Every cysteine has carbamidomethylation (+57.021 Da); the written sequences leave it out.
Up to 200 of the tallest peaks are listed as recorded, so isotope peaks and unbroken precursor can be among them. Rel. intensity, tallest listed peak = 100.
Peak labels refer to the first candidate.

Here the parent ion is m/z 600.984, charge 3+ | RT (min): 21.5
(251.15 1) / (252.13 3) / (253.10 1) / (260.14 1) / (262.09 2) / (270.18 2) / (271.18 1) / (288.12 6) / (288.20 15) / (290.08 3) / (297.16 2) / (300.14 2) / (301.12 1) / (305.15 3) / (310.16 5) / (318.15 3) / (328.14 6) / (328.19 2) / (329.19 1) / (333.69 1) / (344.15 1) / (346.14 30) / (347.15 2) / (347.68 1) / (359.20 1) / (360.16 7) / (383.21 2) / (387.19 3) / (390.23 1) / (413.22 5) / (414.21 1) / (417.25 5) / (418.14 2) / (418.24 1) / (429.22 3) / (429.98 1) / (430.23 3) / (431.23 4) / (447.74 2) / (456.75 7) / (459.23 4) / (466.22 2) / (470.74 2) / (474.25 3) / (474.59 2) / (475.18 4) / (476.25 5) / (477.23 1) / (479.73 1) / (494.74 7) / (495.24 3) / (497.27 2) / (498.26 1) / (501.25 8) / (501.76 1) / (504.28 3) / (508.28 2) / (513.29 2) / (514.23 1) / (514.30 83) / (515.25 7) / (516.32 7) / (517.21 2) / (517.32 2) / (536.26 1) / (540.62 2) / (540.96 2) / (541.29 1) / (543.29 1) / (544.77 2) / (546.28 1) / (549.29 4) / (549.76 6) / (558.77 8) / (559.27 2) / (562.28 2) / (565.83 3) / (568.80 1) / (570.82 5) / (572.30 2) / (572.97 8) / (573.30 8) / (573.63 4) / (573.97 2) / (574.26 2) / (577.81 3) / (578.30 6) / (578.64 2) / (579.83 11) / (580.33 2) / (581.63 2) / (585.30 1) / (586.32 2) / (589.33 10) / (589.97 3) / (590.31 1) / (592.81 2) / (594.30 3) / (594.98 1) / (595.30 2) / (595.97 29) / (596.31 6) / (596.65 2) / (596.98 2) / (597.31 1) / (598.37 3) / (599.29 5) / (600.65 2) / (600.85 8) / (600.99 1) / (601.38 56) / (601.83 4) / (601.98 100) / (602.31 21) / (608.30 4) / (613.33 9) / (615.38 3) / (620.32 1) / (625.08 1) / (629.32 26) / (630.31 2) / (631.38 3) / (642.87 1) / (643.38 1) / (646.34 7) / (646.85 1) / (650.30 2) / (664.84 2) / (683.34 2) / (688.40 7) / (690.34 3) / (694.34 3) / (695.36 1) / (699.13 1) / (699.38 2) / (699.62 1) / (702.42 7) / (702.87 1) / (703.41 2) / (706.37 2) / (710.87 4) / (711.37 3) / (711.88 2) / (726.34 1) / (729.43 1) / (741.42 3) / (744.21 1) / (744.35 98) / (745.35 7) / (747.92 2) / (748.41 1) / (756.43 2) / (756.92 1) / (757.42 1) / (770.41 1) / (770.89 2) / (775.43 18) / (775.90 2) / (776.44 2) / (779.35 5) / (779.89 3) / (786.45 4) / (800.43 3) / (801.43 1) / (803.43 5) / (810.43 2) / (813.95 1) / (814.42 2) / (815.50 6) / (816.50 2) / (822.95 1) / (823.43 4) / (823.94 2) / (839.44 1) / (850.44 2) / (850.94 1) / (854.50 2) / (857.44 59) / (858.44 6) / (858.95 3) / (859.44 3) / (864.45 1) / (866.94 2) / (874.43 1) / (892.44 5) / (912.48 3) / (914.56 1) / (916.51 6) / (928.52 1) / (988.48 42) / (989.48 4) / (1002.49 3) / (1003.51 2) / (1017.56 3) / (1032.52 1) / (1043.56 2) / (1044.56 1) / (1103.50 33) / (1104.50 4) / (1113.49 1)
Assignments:
288.20	y(2)+ +LR
417.25	y(3)+ +E
516.32	y(4)+ +V
615.38	y(5)+ +V
729.43	y(6)+ +N
786.45	y(7)+ +G
928.52	y(9)+ +AA
1043.56	y(10)+ +D
586.32	y(11)++ +K
642.87	y(12)++ +I
756.43	y(14)++ +QV
290.08	b(2)+ +CE
418.14	b(3)+ +Q
517.21	b(4)+ +V
271.18	y(2)-NH3+
598.37	y(5)-NH3+
577.81	y(11)-NH3++
747.92	y(14)-NH3++
262.09	a(2)+
594.98	parent-H2O+++
517.32	y(4)+ iso1
1044.56	y(10)+ iso1
Likeliest peptide: CEQVIKDAAGNVVELR (probable, 90%)
Mods: only the fixed ones
Elemental formula: C75H129N23O26S
Monoisotopic mass: 1799.9200 Da
Matched intensity: 6%
Bond coverage: 12 of 15
Source protein: Glutamine--tRNA ligase (glnS, A0AAE6KRV6)
Residues: 423-438
Organism: Myxococcus xanthus
Residues the ladder does not order: C1-E2, L15-R16
Likely interfering peptide: VDMLDDPELR (2+, m/z 601.79): b(3)+ 346.14, b(4)+ 459.23, y(4)+ 514.30, y(5)+ 629.32, y(6)+ 744.35, y(7)+ 857.44, y(8)+ 988.48, y(9)+ 1103.50

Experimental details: The origin of the sample is Myxococcus xanthus. Recorded for this sample: material: cells; treatment: biotin 100 µM and cephalexin 35 µg/ml; time: 4 h; medium: 1% CTT liquid medium; extract: streptavidin enrichment of biotinylated proteins, on-bead tryptic digest. The protease here was trypsin. Instrument: Orbitrap Exploris 480, HCD.